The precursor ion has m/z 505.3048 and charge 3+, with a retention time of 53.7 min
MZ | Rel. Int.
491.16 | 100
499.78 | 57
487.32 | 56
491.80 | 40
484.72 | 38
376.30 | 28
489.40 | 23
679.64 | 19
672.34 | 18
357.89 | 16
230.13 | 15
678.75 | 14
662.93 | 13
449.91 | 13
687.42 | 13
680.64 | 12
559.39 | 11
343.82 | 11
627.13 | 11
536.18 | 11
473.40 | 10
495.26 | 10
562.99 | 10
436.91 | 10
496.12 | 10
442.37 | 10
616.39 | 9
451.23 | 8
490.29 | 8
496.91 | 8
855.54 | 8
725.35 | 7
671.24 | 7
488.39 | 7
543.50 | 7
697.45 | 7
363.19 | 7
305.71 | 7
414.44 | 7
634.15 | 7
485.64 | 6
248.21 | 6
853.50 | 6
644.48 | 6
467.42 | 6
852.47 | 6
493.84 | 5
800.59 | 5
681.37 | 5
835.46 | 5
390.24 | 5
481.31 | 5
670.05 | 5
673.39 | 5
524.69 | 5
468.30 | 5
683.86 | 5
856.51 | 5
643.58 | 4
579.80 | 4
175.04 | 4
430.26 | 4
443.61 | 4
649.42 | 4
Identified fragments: {"y1": 175.04, "b4 2+": 357.89, "y3": 390.24, "b5 2+": 414.44, "b6 2+": 449.91, "b8 2+": 562.99, "y5": 616.39, "b9 2+": 627.13, "y6": 687.42, "y7": 800.59}
ID: (tmt)-RAQELALLQSR (prob. 0.98)
PTMs: a TMT 6/10/11-plex tag on the N-terminus; Elemental formula: C62[13C]4H117N20[15N]O19; Precursor mass error: -0.9 ppm; Share of listed intensity explained: 12%; Cleavages seen: 6 of 10; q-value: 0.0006; Source protein: Pericentrin (PCNT, O95613); Location: 288-298; Precursor neutral mass: 1512.893 Da; Order not shown by the fragments: R1-E4

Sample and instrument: The sample under study is from Homo sapiens. Sample conditions: fraction: 2. Protease: trypsin. Peptides were fragmented with CID and the spectra were recorded on Orbitrap Fusion Lumos. The fragment scans are low resolution (about ±0.5 m/z).